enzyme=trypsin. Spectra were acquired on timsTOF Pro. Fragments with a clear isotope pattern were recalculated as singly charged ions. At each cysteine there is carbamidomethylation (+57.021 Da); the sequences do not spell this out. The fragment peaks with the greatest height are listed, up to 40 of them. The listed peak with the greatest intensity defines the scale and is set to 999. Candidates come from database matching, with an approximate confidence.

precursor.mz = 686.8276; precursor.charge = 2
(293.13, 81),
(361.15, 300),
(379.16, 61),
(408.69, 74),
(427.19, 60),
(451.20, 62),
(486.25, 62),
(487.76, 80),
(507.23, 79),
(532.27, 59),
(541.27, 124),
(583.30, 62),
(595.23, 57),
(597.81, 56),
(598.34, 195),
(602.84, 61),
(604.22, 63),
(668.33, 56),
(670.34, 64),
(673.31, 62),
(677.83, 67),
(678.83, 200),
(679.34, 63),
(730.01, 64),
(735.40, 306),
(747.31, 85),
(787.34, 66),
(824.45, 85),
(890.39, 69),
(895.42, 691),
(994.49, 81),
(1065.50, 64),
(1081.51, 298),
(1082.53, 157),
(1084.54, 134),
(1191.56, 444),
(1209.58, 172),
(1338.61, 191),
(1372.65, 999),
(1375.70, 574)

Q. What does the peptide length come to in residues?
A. 10 residues.

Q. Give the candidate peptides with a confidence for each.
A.
#1 YQSVCHLYFR, 99%

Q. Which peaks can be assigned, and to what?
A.
598.34	y4
735.40	y5
895.42	y6
994.49	y7
1081.51	y8
541.27	y8(2+)
1209.58	y9
379.16	b3
532.27	y8-18(2+)
1191.56	y9-18
361.15	b3-18
677.83	prec-18(2+)
1372.65	prec

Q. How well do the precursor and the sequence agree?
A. Referenced to the computed m/z of 686.8270, the error is +0.9 ppm.

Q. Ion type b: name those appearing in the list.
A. b3.

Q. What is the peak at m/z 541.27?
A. The ion at m/z 541.27 is y8(2+), corresponding to the last 8 residues (SVCHLYFR), charge 2+.

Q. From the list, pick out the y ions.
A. y4, y5, y6, y7, y8 and y9.